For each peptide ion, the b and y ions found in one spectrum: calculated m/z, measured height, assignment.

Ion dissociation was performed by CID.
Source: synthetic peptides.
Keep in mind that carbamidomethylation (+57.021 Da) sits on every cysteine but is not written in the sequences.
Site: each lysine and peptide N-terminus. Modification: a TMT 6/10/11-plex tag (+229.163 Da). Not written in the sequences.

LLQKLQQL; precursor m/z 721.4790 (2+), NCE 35
- (343.254, 13) <b1>
- (456.338, 10) <b2>
- (471.331, 12) <b4++>
- (527.873, 20) <b5++>
- (550.355, 2) <y7++>
- (584.397, 9) <b3>
- (591.902, 63) <b6++>
- (655.932, 100) <b7++>
- (858.561, 9) <y5>
- (941.655, 6) <b4>
- (986.620, 12) <y6>
- (1054.739, 6) <b5>
- (1099.704, 16) <y7>
- (1182.797, 4) <b6>

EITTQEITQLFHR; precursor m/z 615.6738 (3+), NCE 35
- (175.119, 9) <y1>
- (230.127, 32) <y3++>
- (286.669, 2) <y4++>
- (312.178, 18) <y2>
- (350.698, 4) <y5++>
- (359.213, 12) <b1>
- (457.764, 19) <y7++>
- (459.246, 58) <y3>
- (472.297, 23) <b2>
- (572.330, 77) <y4>
- (573.345, 100) <b3>
- (586.315, 28) <y9++>
- (636.838, 2) <y10++>
- (674.392, 26) <b4>
- (687.362, 9) <y11++>
- (700.389, 58) <y5>
- (743.904, 11) <y12++>
- (801.437, 91) <y6>
- (802.451, 72) <b5>
- (835.951, 44) <b12++>
- (914.521, 28) <y7>
- (931.493, 68) <b6>
- (1043.563, 14) <y8>
- (1044.578, 18) <b7>
- (1145.625, 5) <b8>
- (1171.622, 2) <y9>
- (1533.836, 2) <b11>

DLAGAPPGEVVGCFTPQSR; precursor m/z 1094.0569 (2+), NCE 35
- (345.197, 8) <b1>
- (458.281, 8) <b2>
- (487.262, 4) <y4>
- (529.318, 11) <b3>
- (586.340, 27) <b4>
- (588.310, 2) <y5>
- (657.377, 51) <b5>
- (735.378, 3) <y6>
- (754.430, 4) <b6>
- (765.872, 14) <y14++>
- (895.409, 2) <y7>
- (908.504, 1) <b8>
- (952.431, 10) <y8>
- (1037.547, 5) <b9>
- (1051.499, 9) <y9>
- (1136.615, 2) <b10>
- (1150.567, 7) <y10>
- (1235.683, 5) <b11>
- (1292.705, 1) <b12>
- (1336.631, 7) <y12>
- (1433.684, 9) <y13>
- (1452.735, 1) <b13>
- (1530.737, 100) <y14>
- (1599.804, 2) <b14>
- (1601.774, 4) <y15>
- (1658.796, 13) <y16>
- (1700.852, 4) <b15>
- (1729.833, 6) <y17>
- (1842.917, 5) <y18>

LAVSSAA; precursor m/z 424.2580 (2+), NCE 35
- (161.092, 11) <y2>
- (248.124, 100) <y3>
- (335.156, 47) <y4>
- (343.254, 32) <b1>
- (414.291, 58) <b2>
- (434.225, 16) <y5>
- (505.262, 21) <y6>
- (513.360, 84) <b3>
- (600.392, 21) <b4>
- (687.424, 37) <b5>
- (758.461, 11) <b6>

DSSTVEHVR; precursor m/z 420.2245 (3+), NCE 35
- (175.119, 24) <y1>
- (206.127, 14) <y3++>
- (270.648, 8) <y4++>
- (274.187, 16) <y2>
- (320.182, 16) <y5++>
- (345.197, 9) <b1>
- (370.706, 10) <y6++>
- (411.246, 100) <y3>
- (432.229, 6) <b2>
- (457.738, 6) <y8++>
- (493.243, 32) <b7++>
- (519.261, 11) <b3>
- (540.289, 74) <y4>
- (542.777, 25) <b8++>
- (620.309, 49) <b4>
- (639.357, 16) <y5>
- (719.377, 11) <b5>
- (740.405, 1) <y6>
- (848.420, 6) <b6>

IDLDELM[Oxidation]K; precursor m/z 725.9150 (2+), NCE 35
- (343.254, 22) <b1>
- (376.276, 21) <y1>
- (458.281, 93) <b2>
- (523.311, 7) <y2>
- (554.792, 5) <y7++>
- (571.365, 17) <b3>
- (636.395, 19) <y3>
- (686.392, 100) <b4>
- (765.438, 52) <y4>
- (815.435, 29) <b5>
- (880.465, 14) <y5>
- (928.519, 19) <b6>
- (993.549, 50) <y6>
- (1075.554, 12) <b7>
- (1108.576, 26) <y7>

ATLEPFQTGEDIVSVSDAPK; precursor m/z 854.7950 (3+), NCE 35
- (376.276, 9) <y1>
- (473.328, 100) <y2>
- (515.339, 7) <b3>
- (516.300, 3) <y8++>
- (544.366, 26) <y3>
- (644.382, 52) <b4>
- (659.393, 26) <y4>
- (746.425, 61) <y5>
- (837.941, 11) <y14++>
- (888.503, 11) <b6>
- (932.525, 20) <y7>
- (1016.561, 14) <b7>
- (1031.593, 7) <y8>
- (1117.609, 7) <b8>
- (1303.673, 3) <b10>
- (1418.700, 7) <b11>
- (1531.784, 4) <b12>
- (1630.853, 8) <b13>

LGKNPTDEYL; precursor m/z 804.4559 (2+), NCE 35
- (343.254, 2) <b1>
- (535.342, 3) <b6++>
- (592.856, 100) <b7++>
- (657.377, 43) <b8++>
- (737.335, 2) <y6>
- (738.909, 28) <b9++>
- (757.534, 3) <b3>
- (871.577, 7) <b4>
- (1265.657, 4) <y9>

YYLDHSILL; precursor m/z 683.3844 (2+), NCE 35
- (245.186, 1) <y2>
- (461.237, 11) <b5++>
- (487.271, 4) <y8++>
- (504.753, 56) <b6++>
- (556.297, 1) <b2>
- (561.295, 68) <b7++>
- (582.361, 4) <y5>
- (617.837, 100) <b8++>
- (669.381, 3) <b3>
- (784.408, 21) <b4>
- (921.467, 10) <b5>
- (1008.499, 5) <b6>
- (1121.583, 2) <b7>

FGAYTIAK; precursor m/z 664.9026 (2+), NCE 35
- (331.226, 2) <y4++>
- (376.276, 60) <y1>
- (377.239, 46) <b1>
- (434.260, 40) <b2>
- (447.313, 100) <y2>
- (448.276, 15) <y6++>
- (476.787, 30) <y7++>
- (505.297, 90) <b3>
- (560.397, 44) <y3>
- (668.361, 12) <b4>
- (769.408, 52) <b5>
- (824.508, 77) <y5>
- (882.492, 48) <b6>
- (895.545, 23) <y6>
- (952.567, 90) <y7>
- (953.529, 69) <b7>

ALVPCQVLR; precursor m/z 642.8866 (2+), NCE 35
- (258.169, 2) <y4++>
- (288.203, 2) <y2>
- (301.207, 24) <b1>
- (386.710, 19) <y6++>
- (387.271, 3) <y3>
- (414.291, 51) <b2>
- (513.360, 100) <b3>
- (515.330, 3) <y4>
- (610.413, 27) <b4>
- (675.361, 2) <y5>
- (770.443, 5) <b5>
- (772.413, 98) <y6>
- (871.482, 29) <y7>
- (898.502, 9) <b6>
- (984.566, 30) <y8>
- (997.570, 11) <b7>
- (1110.654, 15) <b8>